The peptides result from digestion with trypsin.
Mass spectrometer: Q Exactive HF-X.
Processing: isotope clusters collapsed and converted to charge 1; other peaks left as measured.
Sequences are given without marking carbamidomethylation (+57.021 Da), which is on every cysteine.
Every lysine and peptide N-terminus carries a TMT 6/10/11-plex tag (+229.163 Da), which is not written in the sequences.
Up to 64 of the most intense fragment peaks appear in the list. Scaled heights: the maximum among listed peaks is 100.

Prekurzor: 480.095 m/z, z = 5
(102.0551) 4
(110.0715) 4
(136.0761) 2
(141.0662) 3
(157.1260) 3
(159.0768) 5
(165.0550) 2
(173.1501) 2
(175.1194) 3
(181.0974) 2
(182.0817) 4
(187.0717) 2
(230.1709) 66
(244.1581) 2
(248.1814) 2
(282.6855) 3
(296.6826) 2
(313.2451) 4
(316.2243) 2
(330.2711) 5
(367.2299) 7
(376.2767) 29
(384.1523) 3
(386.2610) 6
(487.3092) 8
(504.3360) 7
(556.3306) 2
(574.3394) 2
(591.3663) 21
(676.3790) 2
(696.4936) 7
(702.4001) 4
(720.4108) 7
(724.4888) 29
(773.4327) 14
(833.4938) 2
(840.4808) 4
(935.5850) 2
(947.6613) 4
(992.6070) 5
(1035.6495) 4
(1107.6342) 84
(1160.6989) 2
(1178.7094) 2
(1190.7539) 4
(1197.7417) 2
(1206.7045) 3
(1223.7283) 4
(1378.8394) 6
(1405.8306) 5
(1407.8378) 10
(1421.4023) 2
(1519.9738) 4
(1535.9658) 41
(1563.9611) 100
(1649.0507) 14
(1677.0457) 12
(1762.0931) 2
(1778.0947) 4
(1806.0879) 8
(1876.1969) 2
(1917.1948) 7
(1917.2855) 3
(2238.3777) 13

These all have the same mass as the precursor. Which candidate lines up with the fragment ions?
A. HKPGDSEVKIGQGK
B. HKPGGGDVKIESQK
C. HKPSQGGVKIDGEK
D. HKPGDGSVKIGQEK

(B)
Matched b and y ion counts: 4 for A, 15 for B, 3 for C and 3 for D.

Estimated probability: 99%
Fragment annotation: E immonium = 102.06; H immonium = 110.07; cleaved tag = 230.17; y2-NH3²⁺ = 244.16; b1 = 367.23; y1 = 376.28; internal PGGGD = 384.15; y2-NH3 = 487.31; y2 = 504.34; y3-NH3 = 574.34; y3 = 591.37; a2 = 696.49; y4-H2O = 702.40; y4 = 720.41; b2 = 724.49; y5 = 833.49; b5 = 935.59; b6 = 992.61; b7 = 1107.63; a8 = 1178.71; y6 = 1190.75; b8 = 1206.70; a9 = 1535.97; b9 = 1563.96; a10 = 1649.05; b10 = 1677.05; a11 = 1778.09; b11 = 1806.09